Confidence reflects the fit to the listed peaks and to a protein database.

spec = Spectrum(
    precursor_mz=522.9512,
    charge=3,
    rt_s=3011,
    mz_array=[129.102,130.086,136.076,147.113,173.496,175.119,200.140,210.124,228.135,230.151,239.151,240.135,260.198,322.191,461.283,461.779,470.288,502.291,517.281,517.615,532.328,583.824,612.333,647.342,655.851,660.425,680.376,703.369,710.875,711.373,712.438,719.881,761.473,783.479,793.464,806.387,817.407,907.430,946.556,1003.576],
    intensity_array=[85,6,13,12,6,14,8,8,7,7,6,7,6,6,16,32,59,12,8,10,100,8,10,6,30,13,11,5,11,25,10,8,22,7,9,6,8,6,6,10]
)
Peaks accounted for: 136.076 imm Y; 175.119 y1; 230.151 int(TK); 239.151 b2-H2O; 240.135 b2-NH3; 322.191 y2; 502.291 y9²⁺; 517.281 prec-NH3³⁺; 517.615 prec-NH3³⁺ 13C; 532.328 y4; 583.824 y10²⁺; 612.333 y11²⁺; 647.342 y12-NH3²⁺; 655.851 y12²⁺; 660.425 y5; 710.875 y13-H2O²⁺; 711.373 y13-NH3²⁺; 719.881 y13²⁺; 761.473 y6; 806.387 b8; 907.430 b9; 946.556 y8; 1003.576 y9
Likeliest peptide: KQSGYGGQTKPIFR (confidence 99%)
Theoretical neutral mass: 1565.8314 Da | Intensity explained: 54% | Bonds covered: 11 of 13 | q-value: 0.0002 | Observed mass: 1565.832 Da

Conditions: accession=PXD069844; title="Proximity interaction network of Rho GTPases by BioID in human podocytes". The sample was obtained from Homo sapiens. The peptides result from digestion with trypsin. The instrument in this experiment was Orbitrap Fusion.